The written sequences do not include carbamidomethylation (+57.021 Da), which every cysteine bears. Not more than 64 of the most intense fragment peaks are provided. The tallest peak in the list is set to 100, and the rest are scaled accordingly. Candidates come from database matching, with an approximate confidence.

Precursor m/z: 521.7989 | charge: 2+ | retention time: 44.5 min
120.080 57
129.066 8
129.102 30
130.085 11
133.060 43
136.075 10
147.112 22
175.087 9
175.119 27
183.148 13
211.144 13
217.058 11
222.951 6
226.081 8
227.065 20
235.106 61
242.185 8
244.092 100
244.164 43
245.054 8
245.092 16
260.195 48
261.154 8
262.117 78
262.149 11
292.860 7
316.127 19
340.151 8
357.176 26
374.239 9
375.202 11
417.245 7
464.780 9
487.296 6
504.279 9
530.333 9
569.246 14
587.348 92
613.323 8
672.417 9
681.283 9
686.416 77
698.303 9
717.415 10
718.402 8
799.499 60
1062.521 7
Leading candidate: DQLVGLLER [0.99]
Chemical formula: C45H79N13O15; Theoretical neutral mass: 1041.5819 Da; Share of listed intensity explained: 40%; Stretches of unproven order: D1-Q2, L7-E8
Fragment ions: y1+ = 175.119 | b2-H2O+ = 226.081 | b2-NH3+ = 227.065 | b2+ = 244.092 | b3-NH3+ = 340.151 | b3+ = 357.176 | y3+ = 417.245 | y4+ = 530.333 | y5+ = 587.348 | y6+ = 686.416 | y7+ = 799.499

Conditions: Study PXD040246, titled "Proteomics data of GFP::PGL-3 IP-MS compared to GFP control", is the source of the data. Derived from Caenorhabditis elegans. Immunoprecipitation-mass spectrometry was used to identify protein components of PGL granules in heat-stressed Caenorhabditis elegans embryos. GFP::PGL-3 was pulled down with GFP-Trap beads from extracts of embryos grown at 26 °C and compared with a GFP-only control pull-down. Sample details: material: embryos; treatment: heat stress (26 °C); extract: GFP-Trap immunoprecipitation. Protease: trypsin. Instrument: Orbitrap Exploris 480, HCD.